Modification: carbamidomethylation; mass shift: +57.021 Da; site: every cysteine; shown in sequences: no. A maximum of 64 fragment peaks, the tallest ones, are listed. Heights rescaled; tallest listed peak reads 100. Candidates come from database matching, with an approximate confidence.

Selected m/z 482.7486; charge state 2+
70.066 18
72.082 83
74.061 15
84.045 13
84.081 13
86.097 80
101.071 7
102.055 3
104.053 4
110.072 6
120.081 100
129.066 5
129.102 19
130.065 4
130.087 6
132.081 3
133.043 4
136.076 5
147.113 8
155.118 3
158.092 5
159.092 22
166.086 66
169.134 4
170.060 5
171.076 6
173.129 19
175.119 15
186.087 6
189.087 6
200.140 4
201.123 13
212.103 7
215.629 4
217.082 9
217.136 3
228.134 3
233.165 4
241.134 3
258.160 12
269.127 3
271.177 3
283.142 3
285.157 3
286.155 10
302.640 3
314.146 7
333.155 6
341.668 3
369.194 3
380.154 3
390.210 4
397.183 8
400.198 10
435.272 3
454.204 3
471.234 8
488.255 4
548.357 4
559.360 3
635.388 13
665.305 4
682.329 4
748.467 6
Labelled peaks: 166.086 -> y1 +F | 286.155 -> b2 +WV | 400.198 -> b3 +N | 471.234 -> b4 +A | 454.204 -> b4-NH3 | 682.329 -> b6-H2O | 258.160 -> a2 | 158.092 -> internal NA-CO | 173.129 -> internal TV-CO | 186.087 -> internal NA | 201.123 -> internal TV | 285.157 -> internal VNA | 314.146 -> internal NAQ | 72.082 -> immonium V | 74.061 -> immonium T | 84.045 -> immonium Q-NH3 | 101.071 -> immonium Q | 120.081 -> immonium F | 159.092 -> immonium W
Possible identities:
#1 WVNAQTVF 90%
Modified residues: none
Formula: C46H65N11O12
Precursor error: +1.3 ppm
Intensity explained: 55%
Cleavages seen: 4 of 7
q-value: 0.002
Precursor neutral mass: 963.483 Da
Cleavage: one end was not made by the enzyme

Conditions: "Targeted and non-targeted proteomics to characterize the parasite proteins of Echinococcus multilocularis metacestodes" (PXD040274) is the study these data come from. The sample derives from Echinococcus multilocularis. Recorded for this sample: material: metacestode vesicle tissue; method: nanoLC C18, Q Exactive, data-dependent label-free. The proteins were cleaved with trypsin. Ions fragmented via HCD.